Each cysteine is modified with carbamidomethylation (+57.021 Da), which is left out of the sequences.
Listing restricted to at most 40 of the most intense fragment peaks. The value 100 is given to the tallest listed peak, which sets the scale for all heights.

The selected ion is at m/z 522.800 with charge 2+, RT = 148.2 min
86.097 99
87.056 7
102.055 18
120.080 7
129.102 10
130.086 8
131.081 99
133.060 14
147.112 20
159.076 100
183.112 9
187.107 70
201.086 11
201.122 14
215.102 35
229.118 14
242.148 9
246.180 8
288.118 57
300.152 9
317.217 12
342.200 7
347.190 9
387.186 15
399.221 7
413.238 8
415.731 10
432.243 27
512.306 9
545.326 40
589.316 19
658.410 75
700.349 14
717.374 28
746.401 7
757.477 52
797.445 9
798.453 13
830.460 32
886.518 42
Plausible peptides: {"SAEVLLDAVK": "very high"}
Mods: none | Elemental formula: C46H81N11O16 | Calculated mass: 1043.5863 Da | Share of listed intensity explained: 71% | Bond coverage: 8 of 9 | Observed mass: 1043.585 Da | Residues the ladder does not order: S1-A2
Interpreted peaks:
mz,ion
147.11,y1
246.18,y2
317.22,y3
432.24,y4
545.33,y5
658.41,y6
757.48,y7
886.52,y8
159.08,b2
288.12,b3
387.19,b4
129.10,y1-H2O
130.09,y1-NH3
131.08,a2
201.09,internal-AE
201.12,internal-EV-CO
229.12,internal-EV
300.15,internal-AEV
342.20,internal-EVL
399.22,internal-LDAV
413.24,internal-AEVL
86.10,Imm-L/I
102.06,Imm-E

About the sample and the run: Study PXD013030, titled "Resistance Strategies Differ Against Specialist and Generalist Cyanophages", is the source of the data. Sample details: organism: Synechococcus; treatment: cyanophage infection. Enzyme: trypsin. Spectra were recorded on Q Exactive using HCD fragmentation.